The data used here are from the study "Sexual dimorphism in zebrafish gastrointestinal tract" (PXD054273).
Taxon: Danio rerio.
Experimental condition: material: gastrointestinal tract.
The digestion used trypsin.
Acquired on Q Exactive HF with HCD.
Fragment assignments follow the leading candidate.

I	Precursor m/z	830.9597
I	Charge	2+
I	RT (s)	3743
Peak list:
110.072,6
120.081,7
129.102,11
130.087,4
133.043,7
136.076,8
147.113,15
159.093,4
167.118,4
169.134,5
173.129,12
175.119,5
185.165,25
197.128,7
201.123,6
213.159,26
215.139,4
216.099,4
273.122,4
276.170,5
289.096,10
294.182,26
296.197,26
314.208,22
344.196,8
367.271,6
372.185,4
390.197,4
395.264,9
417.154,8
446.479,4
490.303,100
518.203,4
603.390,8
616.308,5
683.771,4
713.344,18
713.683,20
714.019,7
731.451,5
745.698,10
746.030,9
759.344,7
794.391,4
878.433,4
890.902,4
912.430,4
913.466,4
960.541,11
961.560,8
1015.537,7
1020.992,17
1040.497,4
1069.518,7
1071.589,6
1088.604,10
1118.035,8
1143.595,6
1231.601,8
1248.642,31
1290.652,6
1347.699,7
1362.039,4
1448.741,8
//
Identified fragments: [(147.113, "y1 +K"), (294.182, "y2 +F"), (490.303, "y4 +PV"), (603.390, "y5 +I"), (731.451, "y6 +Q"), (960.541, "y8 +QT"), (1088.604, "y9 +Q"), (1248.642, "y10 +C(cam)"), (1347.699, "y11 +V"), (1448.741, "y12 +T"), (213.159, "b2 +VL"), (314.208, "b3 +T"), (129.102, "y1-H2O"), (130.087, "y1-NH3"), (276.170, "y2-H2O"), (1071.589, "y9-NH3"), (1231.601, "y10-NH3"), (616.308, "y10-NH3^2"), (296.197, "b3-H2O"), (395.264, "b4-H2O"), (185.165, "a2"), (169.134, "int PV-CO"), (173.129, "int TV-CO"), (197.128, "int PV"), (201.123, "int TV"), (215.139, "int LT"), (289.096, "int C(cam)Q"), (344.196, "int PVF"), (417.154, "int C(cam)QQ"), (518.203, "int C(cam)QQT"), (120.081, "imm. F"), (133.043, "imm. C(cam)")]
Top candidate: VLTVC(cam)QQTQIPVFK [very high]
Molecular formula: C75H125N19O21S; Theoretical neutral mass: 1659.9018 Da; Error: +1.8 ppm; Backbone bonds with an ion: 10 of 13; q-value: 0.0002; From protein: Uncharacterized protein isoform X1 (si:ch211-201h21.5, A0AC58JRL6); Location: 53-66; Species: Danio rerio; Stretches of unproven order: V1-L2, Q7-T8, P11-V12